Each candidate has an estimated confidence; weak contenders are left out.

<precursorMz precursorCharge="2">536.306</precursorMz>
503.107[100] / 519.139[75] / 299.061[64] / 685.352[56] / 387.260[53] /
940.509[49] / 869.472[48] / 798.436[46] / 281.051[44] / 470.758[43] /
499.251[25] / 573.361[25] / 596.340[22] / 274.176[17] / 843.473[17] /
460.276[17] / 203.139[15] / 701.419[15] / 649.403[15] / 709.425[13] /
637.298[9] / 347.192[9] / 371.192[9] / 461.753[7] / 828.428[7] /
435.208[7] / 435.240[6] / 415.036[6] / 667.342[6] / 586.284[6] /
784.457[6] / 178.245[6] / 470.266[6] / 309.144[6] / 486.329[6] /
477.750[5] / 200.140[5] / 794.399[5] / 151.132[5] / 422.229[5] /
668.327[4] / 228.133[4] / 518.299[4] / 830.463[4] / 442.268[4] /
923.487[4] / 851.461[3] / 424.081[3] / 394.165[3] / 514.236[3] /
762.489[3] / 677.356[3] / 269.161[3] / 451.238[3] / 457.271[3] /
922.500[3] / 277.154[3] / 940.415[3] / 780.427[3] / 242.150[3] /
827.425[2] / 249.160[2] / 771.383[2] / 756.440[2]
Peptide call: GLAEQSVLAAL, almost certain
Modifications: none
Calculated mass: 1070.5972 Da
Backbone bonds with an ion: 8 of 10
Protein: DNA ligase 1 (LIG1, P18858)
Taxon: Homo sapiens
Neutral mass: 1070.597 Da
Residues the ladder does not order: G1-A3
Fragment annotation:
m/z 203.139: y2
m/z 242.150: b3
m/z 274.176: y3
m/z 371.192: b4
m/z 387.260: y4
m/z 486.329: y5
m/z 499.251: b5
m/z 573.361: y6
m/z 586.284: b6
m/z 667.342: b7-H2O
m/z 668.327: b7-NH3
m/z 685.352: b7
m/z 701.419: y7
m/z 780.427: b8-H2O
m/z 798.436: b8
m/z 830.463: y8
m/z 851.461: b9-H2O
m/z 869.472: b9
m/z 922.500: b10-H2O
m/z 923.487: b10-NH3
m/z 940.509: b10

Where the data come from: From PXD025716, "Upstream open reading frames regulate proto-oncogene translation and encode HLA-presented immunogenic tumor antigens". Sample: Homo sapiens. Sample conditions: material: CD34-enriched hematopoietic progenitor cells from mobilized blood; clinical group: benign (no hematological malignancy); extract: HLA class I peptides (W6/32 immunoaffinity); method: nano-LC-MS/MS, Orbitrap Fusion Lumos, CID, positive. Which protease was used? None; the peptides were measured undigested. Which fragmentation method? CID.